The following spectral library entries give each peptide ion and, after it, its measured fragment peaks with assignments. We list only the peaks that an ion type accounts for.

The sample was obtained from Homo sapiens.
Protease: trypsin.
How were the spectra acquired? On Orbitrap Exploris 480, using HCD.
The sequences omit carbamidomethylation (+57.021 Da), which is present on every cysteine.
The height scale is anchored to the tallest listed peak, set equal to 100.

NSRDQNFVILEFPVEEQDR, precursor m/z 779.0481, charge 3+
120.081:37 (immonium F)
175.119:11 (y1)
358.160:11 (b6^2)
418.199:13 (y3)
423.181:12 (b7-17^2)
431.694:13 (b7^2)
436.709:27 (y7^2)
481.226:10 (b8^2)
537.770:19 (b9^2)
547.247:10 (y4)
676.288:11 (y5)
775.354:9 (y6)
862.379:21 (b7)
872.409:100 (y7)
961.448:44 (b8)
1019.479:32 (y8)
1074.532:18 (b9)
1148.520:23 (y9)
Probability: 0.99